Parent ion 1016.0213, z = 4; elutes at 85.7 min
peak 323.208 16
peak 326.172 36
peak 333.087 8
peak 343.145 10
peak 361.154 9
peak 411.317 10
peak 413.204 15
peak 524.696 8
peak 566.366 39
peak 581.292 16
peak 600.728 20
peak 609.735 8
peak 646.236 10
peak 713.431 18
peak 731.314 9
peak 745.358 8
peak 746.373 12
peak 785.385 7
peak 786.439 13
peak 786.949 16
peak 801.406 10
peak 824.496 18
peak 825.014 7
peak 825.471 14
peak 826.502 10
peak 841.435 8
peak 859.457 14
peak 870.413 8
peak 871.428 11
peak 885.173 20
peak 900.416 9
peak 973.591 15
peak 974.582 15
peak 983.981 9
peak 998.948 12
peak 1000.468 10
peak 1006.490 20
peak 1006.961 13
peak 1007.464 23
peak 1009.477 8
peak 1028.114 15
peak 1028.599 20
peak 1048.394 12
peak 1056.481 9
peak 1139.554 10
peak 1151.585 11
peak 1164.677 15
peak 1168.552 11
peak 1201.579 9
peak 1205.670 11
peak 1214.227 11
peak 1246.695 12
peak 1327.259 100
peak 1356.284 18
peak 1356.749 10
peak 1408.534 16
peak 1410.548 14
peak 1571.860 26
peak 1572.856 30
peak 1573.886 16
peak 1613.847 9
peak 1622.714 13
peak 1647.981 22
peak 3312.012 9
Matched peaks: 1647.981: y_15+, 824.496: y_15++, 1028.114: y_18++, 1164.677: y_21++, 1214.227: y_22++, 1327.259: y_24++, 885.173: y_24+++, 333.087: b_2+, 1048.394: b_8+, 524.696: b_8++, 1408.534: b_11+, 646.236: b_10-H2O++, 323.208: PPK internal, 361.154: C[+57.0215]TV internal, 731.314: PC[+57.0215]IC[+57.0215]TV internal
Sequence: D[+57.0215]C[+57.0215]GC[+57.0215]KPC[+57.0215]IC[+57.0215]TVPEVSSVFIFPPKPKDVLTITLTPK (confidence 25%); alternatively DC[+57.0215]GC[+57.0215]K[+57.0215]PC[+57.0215]IC[+57.0215]TVPEVSSVFIFPPKPKDVLTITLTPK (confidence 5%); alternatively [+57.0215]-DC[+57.0215]GC[+57.0215]KPC[+57.0215]IC[+57.0215]TVPEVSSVFIFPPKPKDVLTITLTPK (confidence 5%)
Too few site-determining ions to place the modification firmly.
Observed mass: 4060.056 Da

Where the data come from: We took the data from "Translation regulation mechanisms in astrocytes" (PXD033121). The sample was prepared from Mus musculus. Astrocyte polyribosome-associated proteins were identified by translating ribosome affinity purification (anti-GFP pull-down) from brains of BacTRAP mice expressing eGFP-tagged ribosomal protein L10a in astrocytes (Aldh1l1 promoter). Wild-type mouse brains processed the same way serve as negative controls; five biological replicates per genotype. For digestion, trypsin was used. Recorded with HCD fragmentation (instrument: Q Exactive HF).